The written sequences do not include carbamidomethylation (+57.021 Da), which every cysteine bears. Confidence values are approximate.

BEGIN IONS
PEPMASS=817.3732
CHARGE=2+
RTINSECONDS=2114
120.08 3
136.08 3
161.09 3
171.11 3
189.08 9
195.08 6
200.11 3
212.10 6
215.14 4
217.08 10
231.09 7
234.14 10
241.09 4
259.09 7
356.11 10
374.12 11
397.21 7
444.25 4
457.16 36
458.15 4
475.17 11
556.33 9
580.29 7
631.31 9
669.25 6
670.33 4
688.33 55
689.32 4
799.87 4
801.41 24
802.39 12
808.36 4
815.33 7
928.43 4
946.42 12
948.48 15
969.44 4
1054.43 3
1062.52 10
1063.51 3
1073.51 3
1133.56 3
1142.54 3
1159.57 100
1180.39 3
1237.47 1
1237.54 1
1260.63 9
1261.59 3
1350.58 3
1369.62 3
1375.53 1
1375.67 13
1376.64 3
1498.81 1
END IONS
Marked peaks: y2 234.14; y3 397.21; y5 631.31; y6 688.33; y7 801.41; y8 948.48; y9 1062.52; y10 1159.57; y10++ 580.29; y11 1260.63; y12 1375.67; b2 259.09; b3 374.12; b4 475.17; b8 946.42; b11 1237.54; y6-H2O 670.33; y10-NH3 1142.54; b3-H2O 356.11; b4-H2O 457.16; b6-NH3 669.25; b7-H2O 815.33; parent-H2O++ 808.36; internal PN 212.10; F immonium 120.08; Y immonium 136.08
Ranking: {"EEDTPNFIGSFYSK": "secure"}
Modifications: none; Precursor mass error: +0.7 ppm; Bond coverage: 10 of 13; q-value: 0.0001; Observed mass: 1632.732 Da; Stretches of unproven order: S10-F11, S13-K14

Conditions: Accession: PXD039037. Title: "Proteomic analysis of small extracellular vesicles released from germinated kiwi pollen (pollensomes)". The specimen is from Actinidia chinensis. EVs pelleted by ultracentrifugation (100000 g) from germination medium, lysed in RIPA, S-trap trypsin digestion, RP-HPLC (C18 microflow) on TripleTOF 6600+, data-dependent acquisition (Top 30). Experimental condition: material: extracellular vesicles from pollen; treatment: germinated pollen; medium: germination medium (10% sucrose, boric acid, calcium nitrate). The peptides result from digestion with trypsin. Data acquired on TripleTOF 6600.